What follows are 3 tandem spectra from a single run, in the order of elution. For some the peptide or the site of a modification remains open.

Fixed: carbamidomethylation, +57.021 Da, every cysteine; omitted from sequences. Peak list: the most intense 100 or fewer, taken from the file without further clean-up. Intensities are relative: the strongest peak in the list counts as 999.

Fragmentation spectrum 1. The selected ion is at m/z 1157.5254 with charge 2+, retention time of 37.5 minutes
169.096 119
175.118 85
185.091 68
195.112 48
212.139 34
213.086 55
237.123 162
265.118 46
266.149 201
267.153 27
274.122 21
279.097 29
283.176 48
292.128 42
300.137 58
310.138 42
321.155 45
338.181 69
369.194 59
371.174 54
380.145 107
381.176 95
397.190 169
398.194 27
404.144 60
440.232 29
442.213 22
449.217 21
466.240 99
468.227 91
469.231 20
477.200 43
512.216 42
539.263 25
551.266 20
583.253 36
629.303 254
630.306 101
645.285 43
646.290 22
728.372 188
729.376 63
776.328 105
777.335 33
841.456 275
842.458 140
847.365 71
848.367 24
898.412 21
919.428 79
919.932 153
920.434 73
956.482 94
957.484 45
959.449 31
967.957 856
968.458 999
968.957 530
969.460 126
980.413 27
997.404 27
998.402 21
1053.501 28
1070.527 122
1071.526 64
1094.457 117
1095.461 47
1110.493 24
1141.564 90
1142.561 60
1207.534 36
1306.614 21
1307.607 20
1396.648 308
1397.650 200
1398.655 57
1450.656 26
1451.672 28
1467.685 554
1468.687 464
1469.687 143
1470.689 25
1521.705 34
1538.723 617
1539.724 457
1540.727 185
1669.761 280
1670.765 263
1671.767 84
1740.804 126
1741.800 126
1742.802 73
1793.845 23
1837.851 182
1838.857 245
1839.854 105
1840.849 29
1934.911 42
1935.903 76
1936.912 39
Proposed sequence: TYDPPAMAAN(-nh3)GTANDIVYQYR 75%
Labelled peaks: 175.12 (y1), 338.18 (y2), 466.24 (y3), 629.30 (y4), 728.37 (y5), 841.46 (y6), 956.48 (y7), 1070.53 (y8), 1141.56 (y9), 1396.65 (y12), 1467.69 (y13), 1538.72 (y14), 1669.76 (y15), 1740.80 (y16), 1837.85 (y17), 919.43 (y17^2), 1934.91 (y18), 967.96 (y18^2), 265.12 (b2), 380.15 (b3), 477.20 (b4), 645.29 (b6), 776.33 (b7), 847.37 (b8), 321.16 (y2-NH3), 449.22 (y3-NH3), 1053.50 (y8-NH3), 1450.66 (y13-NH3), 1521.71 (y14-NH3), 959.45 (y18-NH3^2), 997.40 (b10-H2O), 237.12 (a2), 169.10 (int(PA)), 185.09 (int(DP-CO)), 195.11 (int(PP)), 213.09 (int(DP)), 266.15 (int(PPA)), 274.12 (int(AMA)), 279.10 (int(YD)), 292.13 (int(YQ)), 300.14 (int(PAM)), 310.14 (int(DPP)), 371.17 (int(PAMA)), 381.18 (int(DPPA)), 397.19 (int(PPAM)), 442.21 (int(PAMAA)), 468.23 (int(PPAMA)), 539.26 (int(PPAMAA)), 267.15 (int(PPA)+i), 398.19 (int(PPAM)+i), 469.23 (int(PPAMA)+i), 630.31 (y4+i), 646.29 (b6+i), 729.38 (y5+i), 777.34 (b7+i), 842.46 (y6+i), 848.37 (b8+i), 919.93 (y17^2+i), 920.43 (y17^2+2i), 957.48 (y7+i), 968.46 (y18^2+i), 968.96 (y18^2+2i), 969.46 (y18^2+3i), 998.40 (b10-H2O+i), 1071.53 (y8+i), 1142.56 (y9+i), 1397.65 (y12+i), 1398.66 (y12+2i), 1468.69 (y13+i), 1469.69 (y13+2i), 1470.69 (y13+3i), 1539.72 (y14+i), 1540.73 (y14+2i), 1670.77 (y15+i), 1671.77 (y15+2i), 1741.80 (y16+i), 1742.80 (y16+2i), 1838.86 (y17+i), 1839.85 (y17+2i), 1840.85 (y17+3i), 1935.90 (y18+i), 1936.91 (y18+2i)

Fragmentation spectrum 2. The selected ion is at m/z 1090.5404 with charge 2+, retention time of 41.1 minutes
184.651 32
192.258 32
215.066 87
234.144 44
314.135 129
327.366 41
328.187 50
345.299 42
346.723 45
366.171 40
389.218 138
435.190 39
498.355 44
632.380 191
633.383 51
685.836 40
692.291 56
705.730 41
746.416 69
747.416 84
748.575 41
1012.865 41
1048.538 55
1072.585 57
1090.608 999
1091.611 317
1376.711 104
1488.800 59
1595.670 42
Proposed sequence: (ac)-GDVYSGAIDVIDVSDPYKPK 35%
Labelled peaks: 632.38 (y5), 747.42 (y6), 1048.54 (y9), 1488.80 (y13), 215.07 (b2), 314.14 (b3), 692.29 (b7), 328.19 (int(IDV)), 389.22 (int(PYK)), 633.38 (y5+i)

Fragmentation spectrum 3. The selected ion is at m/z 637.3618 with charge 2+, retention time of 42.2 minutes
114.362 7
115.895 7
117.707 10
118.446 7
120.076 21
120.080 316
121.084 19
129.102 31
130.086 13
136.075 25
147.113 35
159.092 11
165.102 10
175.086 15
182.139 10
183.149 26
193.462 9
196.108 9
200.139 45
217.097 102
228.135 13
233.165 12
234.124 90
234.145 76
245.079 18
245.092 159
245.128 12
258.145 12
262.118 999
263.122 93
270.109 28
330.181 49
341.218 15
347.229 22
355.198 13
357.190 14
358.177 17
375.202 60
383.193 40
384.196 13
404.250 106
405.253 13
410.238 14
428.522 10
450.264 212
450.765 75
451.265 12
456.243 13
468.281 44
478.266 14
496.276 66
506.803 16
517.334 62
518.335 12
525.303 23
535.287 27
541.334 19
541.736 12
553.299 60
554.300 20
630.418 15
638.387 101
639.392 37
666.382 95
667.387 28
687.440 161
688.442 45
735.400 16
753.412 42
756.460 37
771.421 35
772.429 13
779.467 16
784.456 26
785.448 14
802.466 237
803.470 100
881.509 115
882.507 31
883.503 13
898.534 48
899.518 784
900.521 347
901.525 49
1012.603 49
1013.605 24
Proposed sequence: FNLPN(deam)GLLGISK 99%
Monoisotopic mass: 1272.7078 Da
Residues whose order the peaks leave open: F1-N2
Labelled peaks: 147.11 (y1), 234.15 (y2), 347.23 (y3), 404.25 (y4), 517.33 (y5), 630.42 (y6), 687.44 (y7), 802.47 (y8), 899.52 (y9), 450.26 (y9^2), 1012.60 (y10), 506.80 (y10^2), 262.12 (b2), 375.20 (b3), 129.10 (y1-H2O), 130.09 (y1-NH3), 784.46 (y8-H2O), 881.51 (y9-H2O), 245.09 (b2-NH3), 357.19 (b3-H2O), 358.18 (b3-NH3), 234.12 (a2), 200.14 (int(NL-CO)), 228.14 (int(NL)), 258.15 (int(GIS)), 270.11 (int(PN(deam)G)), 341.22 (int(GLLG)), 383.19 (int(LPN(deam)G)), 496.28 (int(PN(deam)GLL)), 553.30 (int(PN(deam)GLLG)), 120.08 (immonium F), 121.08 (immonium F+i), 263.12 (b2+i), 384.20 (int(LPN(deam)G)+i), 405.25 (y4+i), 450.77 (y9^2+i), 451.27 (y9^2+2i), 518.34 (y5+i), 554.30 (int(PN(deam)GLLG)+i), 688.44 (y7+i), 803.47 (y8+i), 882.51 (y9-H2O+i), 883.50 (y9-H2O+2i), 900.52 (y9+i), 901.53 (y9+2i), 1013.61 (y10+i)

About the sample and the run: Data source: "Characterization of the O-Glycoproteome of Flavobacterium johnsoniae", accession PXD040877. Sample species: Flavobacterium johnsoniae UW101. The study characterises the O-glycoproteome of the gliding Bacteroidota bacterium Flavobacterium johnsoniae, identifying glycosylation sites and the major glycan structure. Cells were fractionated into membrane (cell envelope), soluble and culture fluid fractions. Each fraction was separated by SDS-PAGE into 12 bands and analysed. Sample details: strain: UW101; extract: SDS-PAGE gel bands, trypsin digest. Proteins were digested with trypsin. MS instrument: Orbitrap Fusion Lumos.